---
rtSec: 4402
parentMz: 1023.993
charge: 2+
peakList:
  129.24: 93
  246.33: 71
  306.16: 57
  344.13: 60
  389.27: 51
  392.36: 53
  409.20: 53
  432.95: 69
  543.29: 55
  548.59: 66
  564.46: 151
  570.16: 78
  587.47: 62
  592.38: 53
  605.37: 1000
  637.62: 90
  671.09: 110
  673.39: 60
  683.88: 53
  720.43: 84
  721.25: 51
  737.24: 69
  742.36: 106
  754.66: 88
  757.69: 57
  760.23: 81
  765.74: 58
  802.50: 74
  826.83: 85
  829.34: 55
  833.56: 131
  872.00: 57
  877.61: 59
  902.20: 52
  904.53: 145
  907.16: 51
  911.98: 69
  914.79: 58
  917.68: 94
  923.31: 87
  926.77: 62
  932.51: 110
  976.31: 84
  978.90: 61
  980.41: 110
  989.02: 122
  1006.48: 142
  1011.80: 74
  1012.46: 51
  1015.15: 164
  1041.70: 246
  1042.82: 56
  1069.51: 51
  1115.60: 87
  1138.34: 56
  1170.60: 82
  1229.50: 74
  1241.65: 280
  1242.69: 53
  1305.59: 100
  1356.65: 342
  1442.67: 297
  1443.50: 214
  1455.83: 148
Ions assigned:
y2 +AR	246.33
y3 +Y	409.20
y5 +PV	605.37
y6 +D	720.43
y7 +L	833.56
y8 +A	904.53
y9 +H	1041.70
y10 +E	1170.60
y11 +A	1241.65
y12 +D	1356.65
y13 +V	1455.83
y16²⁺ +C(cam)AF	917.68
b6	592.38
b9 +VDA	877.61
b10 +E	1006.48
b14	1442.67
y3-NH3	392.36
y5-H2O	587.47
b7-H2O	673.39
p-H2O²⁺	1015.15
y6 13C	721.25
y9 13C	1042.82
y11 13C	1242.69
b14 13C	1443.50
Best candidate: GGVC(cam)AFVDAEHALDPVYAR
Reliability: 99%
Modifications: carbamidomethylation on C4
Elemental formula: C90H135N25O28S
Bond coverage: 12 of 18
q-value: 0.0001
Source protein: Protein RecA (recA, A0A1S1P431)
Protein's organism: Methylorubrum extorquens
Precursor neutral mass: 2045.971 Da
Stretches of unproven order: G1-V3, C4-F6, P15-V16, A18-R19

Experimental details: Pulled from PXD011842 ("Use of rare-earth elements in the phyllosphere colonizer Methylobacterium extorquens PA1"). Sampled organism(s): Methylorubrum extorquens PA1. The study examines how rare-earth elements such as La3+ regulate methanol dehydrogenases and other proteins in the phyllosphere bacterium Methylobacterium extorquens PA1. Proteomes of bacteria recovered from Arabidopsis thaliana leaves (in planta) were compared with those of bacteria grown on plates, and La3+-regulated proteins were identified in defined media. The sample: strain: PA1; material: bacterial cells. The protease here was trypsin. The instrument in this experiment was Orbitrap Fusion; ions were fragmented by HCD. Fragment masses are of low resolution, good to about 0.5 m/z.